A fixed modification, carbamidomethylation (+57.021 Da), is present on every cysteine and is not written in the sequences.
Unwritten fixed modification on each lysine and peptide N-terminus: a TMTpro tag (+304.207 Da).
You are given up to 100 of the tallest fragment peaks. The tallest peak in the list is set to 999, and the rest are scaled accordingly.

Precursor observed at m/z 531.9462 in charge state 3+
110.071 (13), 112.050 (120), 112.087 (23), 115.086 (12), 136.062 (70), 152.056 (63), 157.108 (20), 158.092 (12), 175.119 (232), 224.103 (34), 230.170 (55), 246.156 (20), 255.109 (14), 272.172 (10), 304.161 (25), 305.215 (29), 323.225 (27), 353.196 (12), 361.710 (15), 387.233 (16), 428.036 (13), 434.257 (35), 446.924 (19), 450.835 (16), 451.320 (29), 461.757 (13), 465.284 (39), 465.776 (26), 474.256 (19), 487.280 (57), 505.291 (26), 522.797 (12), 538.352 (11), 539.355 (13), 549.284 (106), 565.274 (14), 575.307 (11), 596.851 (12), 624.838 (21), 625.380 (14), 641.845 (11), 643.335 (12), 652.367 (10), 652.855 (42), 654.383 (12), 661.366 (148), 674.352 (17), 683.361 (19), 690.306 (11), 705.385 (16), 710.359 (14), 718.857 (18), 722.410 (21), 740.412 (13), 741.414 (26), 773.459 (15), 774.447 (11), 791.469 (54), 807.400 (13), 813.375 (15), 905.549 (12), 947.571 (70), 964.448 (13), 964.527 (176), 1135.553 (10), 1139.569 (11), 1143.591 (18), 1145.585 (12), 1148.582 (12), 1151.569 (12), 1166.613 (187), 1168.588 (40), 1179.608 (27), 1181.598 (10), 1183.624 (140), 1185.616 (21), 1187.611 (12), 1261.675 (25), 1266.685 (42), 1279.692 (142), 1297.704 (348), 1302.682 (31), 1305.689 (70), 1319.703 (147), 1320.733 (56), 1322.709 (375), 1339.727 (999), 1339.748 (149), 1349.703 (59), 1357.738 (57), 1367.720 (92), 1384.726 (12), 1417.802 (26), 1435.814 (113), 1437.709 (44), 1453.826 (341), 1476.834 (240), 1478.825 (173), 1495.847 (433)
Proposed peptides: {"EDRS[Phospho]KDR": "90%"}
Modified residues: phosphorylation on S4
Molecular formula: C50[13C]14H111N16[15N]4O24P
Monoisotopic mass: 1592.8169 Da
Bonds covered: 4 of 6
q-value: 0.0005
From protein: ATP-dependent RNA helicase DHX15 (Dhx15, O35286)
Location: 34-40
Residues the ladder does not order: S4-D6
Ion assignments: 112.087 -> R-NH3 immonium, 157.108 -> y1-H2O, 158.092 -> y1-NH3, 175.119 -> y1, 305.215 -> whole tag, 353.196 -> b3^2, 434.257 -> b1, 549.284 -> b2, 661.366 -> b6-H3PO4^2, 705.385 -> b3, 710.359 -> b6^2, 791.469 -> y4-H3PO4, 947.571 -> y5-H3PO4

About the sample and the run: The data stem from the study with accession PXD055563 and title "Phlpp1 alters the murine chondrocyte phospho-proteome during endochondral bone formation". Taxonomy: Mus musculus. Conditions of this sample: material: chondrocytes; extract: phosphopeptide enriched (Fe-NTA); fraction: 02. Protease for the digest: trypsin. Data acquired on Orbitrap Fusion Lumos.